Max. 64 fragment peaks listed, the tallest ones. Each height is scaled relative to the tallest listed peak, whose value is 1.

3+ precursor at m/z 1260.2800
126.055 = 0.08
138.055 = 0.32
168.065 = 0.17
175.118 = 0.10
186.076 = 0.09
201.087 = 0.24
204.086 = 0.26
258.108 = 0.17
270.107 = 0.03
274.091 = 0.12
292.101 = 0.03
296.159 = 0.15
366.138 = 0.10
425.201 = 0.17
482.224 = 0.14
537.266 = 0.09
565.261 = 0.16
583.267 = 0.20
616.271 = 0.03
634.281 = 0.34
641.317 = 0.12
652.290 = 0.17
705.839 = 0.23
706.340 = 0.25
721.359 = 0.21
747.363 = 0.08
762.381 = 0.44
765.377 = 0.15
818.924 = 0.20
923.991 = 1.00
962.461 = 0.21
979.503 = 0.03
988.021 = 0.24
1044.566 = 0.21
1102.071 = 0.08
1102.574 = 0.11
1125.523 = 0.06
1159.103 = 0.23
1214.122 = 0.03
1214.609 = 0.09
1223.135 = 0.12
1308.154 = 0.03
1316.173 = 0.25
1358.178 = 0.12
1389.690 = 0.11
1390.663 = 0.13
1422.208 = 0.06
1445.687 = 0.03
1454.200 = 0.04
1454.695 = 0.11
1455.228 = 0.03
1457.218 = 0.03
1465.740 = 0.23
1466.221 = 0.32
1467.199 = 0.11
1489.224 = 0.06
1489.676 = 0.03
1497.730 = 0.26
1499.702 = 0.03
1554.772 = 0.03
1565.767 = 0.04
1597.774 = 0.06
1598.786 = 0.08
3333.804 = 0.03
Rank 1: Q[+0.9840]IAEGTSISEMWQNDLQPLLIERYPGSPGSYAAR (0.80) or QIAEGTSISEMWQNDLQPLLIERYPGSPGSYAAR selected as M+1 (0.10)
Protein: Glutaminyl-peptide cyclotransferase (QPCT, Q16769)
Residues: 55-88
Species: Homo sapiens
Observed mass: 3777.818 Da
Peak labels, taking the likeliest candidate: 175.118 -> y1+, 721.359 -> y7+, 962.461 -> y10+, 1125.523 -> y11+, 641.317 -> y12++, 705.839 -> y13++, 762.381 -> y14++, 818.924 -> y15++, 923.991 -> y17++, 988.021 -> y18++, 1044.566 -> y19++, 1102.071 -> y20++, 1159.103 -> y21++, 1223.135 -> y22++, 1316.173 -> y23++, 979.503 -> y18-NH3++, 1214.122 -> y22-H2O++, 1214.609 -> y22-NH3++, 296.159 -> b3-H2O+, 425.201 -> b4-H2O+, 482.224 -> b5-H2O+, 583.267 -> b6-H2O+, 1597.774 -> b29-H2O++, 201.087 -> internal-AE, 258.108 -> internal-AEG, 706.340 -> y13++ 13C, 1102.574 -> y20++ 13C

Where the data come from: The sample derives from Homo sapiens. Fragment ions were generated by HCD.